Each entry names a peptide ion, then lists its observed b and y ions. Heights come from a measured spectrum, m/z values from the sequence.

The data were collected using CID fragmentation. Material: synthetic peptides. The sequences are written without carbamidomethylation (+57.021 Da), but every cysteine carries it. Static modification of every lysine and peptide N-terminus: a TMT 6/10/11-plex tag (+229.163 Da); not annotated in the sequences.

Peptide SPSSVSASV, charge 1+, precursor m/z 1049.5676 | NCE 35
317.20(6) b1
414.26(1) b2
501.29(6) b3
588.32(20) b4
687.39(34) b5
733.37(100) y8
774.42(24) b6
845.46(37) b7
932.49(36) b8

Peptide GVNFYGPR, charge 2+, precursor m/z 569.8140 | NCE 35
175.12(5) y1
272.17(5) y2
287.19(14) b1
329.19(11) y3
386.26(15) b2
492.26(14) y4
500.30(29) b3
639.32(12) y5
647.37(69) b4
753.37(28) y6
810.43(100) b5
852.44(12) y7
867.46(87) b6
964.51(12) b7

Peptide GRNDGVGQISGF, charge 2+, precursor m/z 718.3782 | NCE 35
223.11(2) y2
287.19(2) b1
310.14(3) y3
414.73(3) b6 2+
423.22(4) y4
443.29(13) b2
507.27(74) b8 2+
551.28(2) y5
557.34(4) b3
563.81(41) b9 2+
575.29(7) y11 2+
607.33(30) b10 2+
608.30(15) y6
635.84(26) b11 2+
672.36(100) b4
729.38(3) b5
764.39(31) y8
828.45(10) b6
885.47(7) b7
1013.53(16) b8
1126.62(6) b9

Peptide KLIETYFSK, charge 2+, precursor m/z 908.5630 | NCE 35
376.28(31) y1
463.31(46) y2
471.82(4) b4 2+
522.35(8) b5 2+
558.81(2) y7 2+
587.43(100) b1
603.88(10) b6 2+
610.38(46) y3
677.41(9) b7 2+
700.51(65) b2
720.93(7) b8 2+
773.44(39) y4
813.60(62) b3
874.49(95) y5
942.64(83) b4
1003.53(74) y6
1043.69(30) b5
1116.61(60) y7
1206.75(35) b6
1229.70(97) y8
1353.82(50) b7
1440.85(22) b8

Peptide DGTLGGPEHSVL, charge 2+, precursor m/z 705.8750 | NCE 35
345.20(6) b1
455.26(4) y4
503.27(3) b3
533.78(22) y11 2+
547.28(47) b9 2+
590.79(100) b10 2+
616.35(8) b4
640.33(31) b11 2+
673.37(12) b5
681.36(3) y6
730.39(12) b6
738.38(3) y7
795.40(4) y8
827.45(1) b7
908.48(1) y9
956.49(40) b8
1066.55(4) y11
1093.55(3) b9

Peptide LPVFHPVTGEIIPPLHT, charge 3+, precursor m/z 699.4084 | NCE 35
257.12(3) y2
343.25(5) b1
412.26(13) b5 2+
460.78(4) b6 2+
467.26(3) y4
510.32(13) b7 2+
539.38(5) b3
560.84(10) b8 2+
564.31(53) y5
589.35(5) b9 2+
637.36(13) y12 2+
653.87(43) b10 2+
677.40(7) y6
686.44(15) b4
710.41(69) b11 2+
766.96(100) b12 2+
779.42(1) y14 2+
790.48(3) y7
815.48(6) b13 2+
823.50(38) b5
877.49(2) y16 2+
919.52(2) y8
920.56(13) b6
976.55(6) y9
1019.62(1) b7
1077.59(11) y10
1176.66(1) y11
1273.72(6) y12
1532.90(6) b12

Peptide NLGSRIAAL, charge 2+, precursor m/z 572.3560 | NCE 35
203.14(11) y2
274.18(2) y3
315.70(13) y6 2+
344.21(61) b1
379.23(96) b5 2+
387.26(2) y4
435.77(24) b6 2+
457.30(71) b2
471.29(91) b7 2+
506.81(100) b8 2+
514.32(29) b3
543.36(9) y5
601.35(19) b4
630.39(8) y6
687.41(72) y7
757.45(6) b5
800.50(55) y8
870.54(1) b6
941.57(5) b7
1012.61(4) b8

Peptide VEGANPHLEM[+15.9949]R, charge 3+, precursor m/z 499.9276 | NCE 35
322.15(31) y2
451.20(25) y3
458.28(12) b2
515.30(12) b3
520.75(12) y9 2+
524.29(19) b8 2+
564.28(62) y4
586.34(25) b4
588.81(56) b9 2+
662.33(12) b10 2+
700.38(100) b5
701.34(62) y5
798.39(12) y6

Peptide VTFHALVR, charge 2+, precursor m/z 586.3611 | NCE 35
175.12(10) y1
274.19(2) y2
298.19(1) y5 2+
329.24(19) b1
357.71(54) b4 2+
387.27(5) y3
393.23(100) b5 2+
422.25(2) y7 2+
430.29(10) b2
449.77(39) b6 2+
458.31(8) y4
499.31(20) b7 2+
577.35(49) b3
595.37(10) y5
714.41(15) b4
742.44(17) y6
785.45(19) b5
843.48(61) y7
898.53(27) b6
997.60(31) b7

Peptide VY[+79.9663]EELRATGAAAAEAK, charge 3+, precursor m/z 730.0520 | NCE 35
329.24(9) b1
359.72(2) y5 2+
376.28(31) y1
395.24(1) y6 2+
430.76(1) y7 2+
447.31(46) y2
459.27(2) y8 2+
509.79(1) y9 2+
545.31(1) y10 2+
550.27(42) b6 2+
572.27(9) b2
576.36(30) y3
585.79(9) b7 2+
623.36(21) y11 2+
636.32(8) b8 2+
647.39(59) y4
664.83(11) b9 2+
679.90(100) y12 2+
700.34(44) b10 2+
701.31(34) b3
718.43(59) y5
735.86(22) b11 2+
744.42(17) y13 2+
771.38(56) b12 2+
789.47(23) y6
806.90(43) b13 2+
808.94(4) y14 2+
830.35(67) b4
860.50(10) y7
871.42(67) b14 2+
906.94(50) b15 2+
917.53(23) y8
930.46(23) y15 2+
943.44(15) b5
1018.57(19) y9
1089.61(21) y10
1099.54(3) b6
1170.58(1) b7
1271.62(1) b8
1470.72(2) b11
1541.76(1) b12